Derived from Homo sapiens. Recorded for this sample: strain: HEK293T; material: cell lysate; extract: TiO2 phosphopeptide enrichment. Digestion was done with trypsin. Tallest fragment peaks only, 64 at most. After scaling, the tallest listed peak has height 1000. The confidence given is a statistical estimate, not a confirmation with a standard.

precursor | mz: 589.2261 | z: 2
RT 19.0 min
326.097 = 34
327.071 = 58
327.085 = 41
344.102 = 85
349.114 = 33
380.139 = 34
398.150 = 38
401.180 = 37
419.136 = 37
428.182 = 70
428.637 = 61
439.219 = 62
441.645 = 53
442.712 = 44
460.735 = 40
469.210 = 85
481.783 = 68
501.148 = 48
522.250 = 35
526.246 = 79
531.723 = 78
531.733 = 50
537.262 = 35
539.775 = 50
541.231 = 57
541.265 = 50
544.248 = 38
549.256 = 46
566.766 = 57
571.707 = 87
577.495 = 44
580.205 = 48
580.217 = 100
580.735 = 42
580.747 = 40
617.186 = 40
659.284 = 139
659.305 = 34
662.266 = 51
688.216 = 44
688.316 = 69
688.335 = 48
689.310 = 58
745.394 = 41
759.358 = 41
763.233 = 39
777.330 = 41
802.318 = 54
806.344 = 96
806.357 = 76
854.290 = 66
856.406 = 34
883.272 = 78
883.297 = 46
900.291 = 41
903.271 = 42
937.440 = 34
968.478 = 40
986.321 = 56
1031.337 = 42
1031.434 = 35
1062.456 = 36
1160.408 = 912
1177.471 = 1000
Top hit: QY(+79.97)FDEHMK [99%]
PTMs: phosphorylation on Y2
Chemical formula: C49H69N12O18PS
Precursor error: +5.5 ppm
Cleavages seen: 6 of 7
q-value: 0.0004
Matched peaks:
344.102,a(2)
441.645,b(6)-H2O++
501.148,b(3)-H2O
526.246,y(4)-H2O
544.248,y(4)
580.217,precursor-H2O++
659.284,y(5)
763.233,b(5)
806.344,y(6)
883.272,b(6)-NH3
900.291,b(6)
1031.337,b(7)